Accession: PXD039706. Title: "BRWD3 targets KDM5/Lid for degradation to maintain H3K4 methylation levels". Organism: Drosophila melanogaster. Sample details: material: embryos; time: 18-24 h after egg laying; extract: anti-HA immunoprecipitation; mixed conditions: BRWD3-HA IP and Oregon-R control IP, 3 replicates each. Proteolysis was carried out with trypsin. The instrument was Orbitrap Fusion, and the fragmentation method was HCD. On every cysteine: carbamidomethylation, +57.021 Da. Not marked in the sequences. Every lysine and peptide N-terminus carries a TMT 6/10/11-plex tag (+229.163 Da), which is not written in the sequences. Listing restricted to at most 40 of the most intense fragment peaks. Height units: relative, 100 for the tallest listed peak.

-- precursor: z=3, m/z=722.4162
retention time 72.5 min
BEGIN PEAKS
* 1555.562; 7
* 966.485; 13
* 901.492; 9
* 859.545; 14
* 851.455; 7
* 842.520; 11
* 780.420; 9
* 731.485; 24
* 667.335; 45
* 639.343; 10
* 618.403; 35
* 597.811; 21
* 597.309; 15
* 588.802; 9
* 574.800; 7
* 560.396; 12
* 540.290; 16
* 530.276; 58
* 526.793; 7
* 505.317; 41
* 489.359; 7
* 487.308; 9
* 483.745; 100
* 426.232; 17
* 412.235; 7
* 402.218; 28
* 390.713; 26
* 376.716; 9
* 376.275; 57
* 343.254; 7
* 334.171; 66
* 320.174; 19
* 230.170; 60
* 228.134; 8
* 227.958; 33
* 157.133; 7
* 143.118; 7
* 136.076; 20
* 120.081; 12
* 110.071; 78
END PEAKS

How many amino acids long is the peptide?
Number of residues: 15.

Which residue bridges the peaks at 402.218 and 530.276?
Measured gap 128.058 versus residue mass 128.059: a match to glutamine (Q).

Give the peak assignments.
y1 +K (376.275), y2 +E (505.317), y3 +I (618.403), y4 +L (731.485), y5 +Q (859.545), b2 +GD (402.218), b3 +Q (530.276), b4 +H (667.335), b4^2 (334.171), b5 +L (780.420), b5^2 (390.713), b6 +A (851.455), b6^2 (426.232), b7 +D (966.485), b7^2 (483.745), b8^2 +I (540.290), b9^2 +N (597.309), y2-H2O (487.308), y5-NH3 (842.520), a4 (639.343), int(IN) (228.134), H immonium (110.071), intact tag (230.170), b9^2+i (597.811)

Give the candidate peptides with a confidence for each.
GDQHLADINLQLIEK
How sure: very strong

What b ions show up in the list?
b2, b3, b4, b5, b6, b7, b8 and b9.

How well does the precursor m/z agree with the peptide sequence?
The m/z should be 722.4159 in theory, so the error is +0.5 ppm.